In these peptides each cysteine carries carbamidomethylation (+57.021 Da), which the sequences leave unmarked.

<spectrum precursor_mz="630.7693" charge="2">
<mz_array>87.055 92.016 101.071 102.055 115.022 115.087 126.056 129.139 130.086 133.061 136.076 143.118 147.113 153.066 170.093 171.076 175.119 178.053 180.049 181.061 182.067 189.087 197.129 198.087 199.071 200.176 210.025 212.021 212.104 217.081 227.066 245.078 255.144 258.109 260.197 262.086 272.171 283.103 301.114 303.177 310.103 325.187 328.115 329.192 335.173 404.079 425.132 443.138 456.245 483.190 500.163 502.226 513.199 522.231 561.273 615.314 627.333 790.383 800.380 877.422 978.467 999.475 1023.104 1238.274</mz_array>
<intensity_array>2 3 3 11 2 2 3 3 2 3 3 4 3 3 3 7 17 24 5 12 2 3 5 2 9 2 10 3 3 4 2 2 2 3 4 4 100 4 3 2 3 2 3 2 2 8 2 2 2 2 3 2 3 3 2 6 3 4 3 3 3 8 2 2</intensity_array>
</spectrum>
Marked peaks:
101.071	Imm-Q
102.055	a1
175.119	y1
189.087	a2
199.071	b2-H2O
217.081	b2
227.066	internal ED-H2O
245.078	internal ED
255.144	y2-NH3
272.171	y2
301.114	internal DGQ
328.115	b3-H2O
443.138	b4-H2O
500.163	b5-H2O
502.226	y4
615.314	y5
800.380	y7
Rank 1: ESEDGQIDDPR
How sure: 0.99
PTMs: none; Theoretical neutral mass: 1259.5266 Da; Share of listed intensity explained: 49%; Bond coverage: 6 of 10; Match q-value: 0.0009; Observed mass: 1259.524 Da; Order not shown by the fragments: E1-S2, E3-D4, G5-Q6

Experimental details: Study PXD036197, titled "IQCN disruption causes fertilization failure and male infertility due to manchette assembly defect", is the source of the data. Taxon: Mus musculus. Sample conditions: strain: C57BL/6J; material: testis; time: 8 weeks of age; extract: calmodulin immunoprecipitation eluate. The enzyme used for digestion was trypsin. Mass spectrometer: Q Exactive HF. Note that fragments of known charge are reported as if singly charged.